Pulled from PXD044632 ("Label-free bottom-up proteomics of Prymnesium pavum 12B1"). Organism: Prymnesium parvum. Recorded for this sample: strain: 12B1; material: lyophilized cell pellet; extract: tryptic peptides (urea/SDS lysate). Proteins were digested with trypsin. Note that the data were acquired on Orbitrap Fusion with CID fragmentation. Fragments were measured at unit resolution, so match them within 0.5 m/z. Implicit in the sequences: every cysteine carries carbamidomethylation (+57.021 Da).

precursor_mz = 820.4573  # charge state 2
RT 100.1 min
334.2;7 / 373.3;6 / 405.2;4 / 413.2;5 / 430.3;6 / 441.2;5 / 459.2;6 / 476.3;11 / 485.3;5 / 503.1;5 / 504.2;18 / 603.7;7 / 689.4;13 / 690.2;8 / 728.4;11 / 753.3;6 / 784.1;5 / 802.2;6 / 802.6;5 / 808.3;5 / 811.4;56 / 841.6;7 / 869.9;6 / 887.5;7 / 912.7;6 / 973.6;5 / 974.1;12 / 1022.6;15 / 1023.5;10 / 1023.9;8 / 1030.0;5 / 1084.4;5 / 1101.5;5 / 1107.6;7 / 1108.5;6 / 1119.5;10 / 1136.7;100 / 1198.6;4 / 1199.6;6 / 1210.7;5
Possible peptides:
#1 FGEAVPVVLGQLGPTR, 90%
Monoisotopic mass: 1638.9093 Da
Mass error: -5.7 ppm
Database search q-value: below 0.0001
From protein: Amino acid transporter transmembrane domain-containing protein (AB1Y20_013558, A0AB34IHU4)
Protein positions: 426-441
Protein's organism: Prymnesium parvum
Fragment matches:
m/z 373.3: y3
m/z 430.3: y4
m/z 728.4: y7
m/z 841.6: y8
m/z 1136.7: y11
m/z 334.2: b3
m/z 405.2: b4
m/z 504.2: b5
m/z 912.7: b9
m/z 1210.7: b12
m/z 413.2: y4-NH3
m/z 1022.6: y10-NH3
m/z 476.3: a5
m/z 811.4: parent-H2O 2+
m/z 1023.5: y10-NH3 M+1